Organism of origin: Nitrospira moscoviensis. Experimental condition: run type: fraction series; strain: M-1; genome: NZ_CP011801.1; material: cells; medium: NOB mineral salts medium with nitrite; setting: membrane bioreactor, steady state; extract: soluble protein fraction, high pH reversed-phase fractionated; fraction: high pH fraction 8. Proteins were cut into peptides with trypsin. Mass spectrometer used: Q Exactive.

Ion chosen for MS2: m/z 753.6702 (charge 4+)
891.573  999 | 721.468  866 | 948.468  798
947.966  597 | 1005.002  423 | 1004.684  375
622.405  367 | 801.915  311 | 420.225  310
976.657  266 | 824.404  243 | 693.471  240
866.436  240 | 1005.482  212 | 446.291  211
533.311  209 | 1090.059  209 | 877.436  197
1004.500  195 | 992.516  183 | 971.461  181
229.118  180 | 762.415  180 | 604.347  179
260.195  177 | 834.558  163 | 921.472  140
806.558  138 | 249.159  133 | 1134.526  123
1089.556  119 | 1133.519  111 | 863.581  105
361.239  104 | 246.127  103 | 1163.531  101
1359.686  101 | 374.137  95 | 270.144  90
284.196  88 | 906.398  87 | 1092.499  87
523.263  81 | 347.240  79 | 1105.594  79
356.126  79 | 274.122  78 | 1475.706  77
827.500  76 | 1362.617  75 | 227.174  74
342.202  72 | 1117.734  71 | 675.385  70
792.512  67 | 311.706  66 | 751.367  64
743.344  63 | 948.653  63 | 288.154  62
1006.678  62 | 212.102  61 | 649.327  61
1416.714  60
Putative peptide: VRVPIGVIGIIYESRPNVTADSAALC(cam)LK
Conf.: 99%
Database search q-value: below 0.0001
Protein: Gamma-glutamyl phosphate reductase (proA, A0A0K2GFW8)
Position in protein: 132-159
Observed mass: 3010.652 Da
Peak annotations: 891.57 is b9; 721.47 is b7; 948.47 is y9; 947.97 is y17++; 1005.00 is y18++ isotope; 622.41 is b6; 801.92 is y15++; 420.23 is y3; 693.47 is a7; 866.44 is y16++; 446.29 is b9++; 533.31 is y4; 1090.06 is y20++ isotope; 877.44 is y8; 1004.50 is y18++; 762.42 is y7; 604.35 is y5; 260.20 is y2; 834.56 is b8; 806.56 is a8; 1089.56 is y20++; 863.58 is a9; 361.24 is b7++; 246.13 is int. LC(cam)-CO; 1359.69 is y13; 284.20 is int. IGI; 274.12 is int. LC(cam); 227.17 is int. II; 1117.73 is b11; 675.39 is y6; 311.71 is b6++; 212.10 is int. PN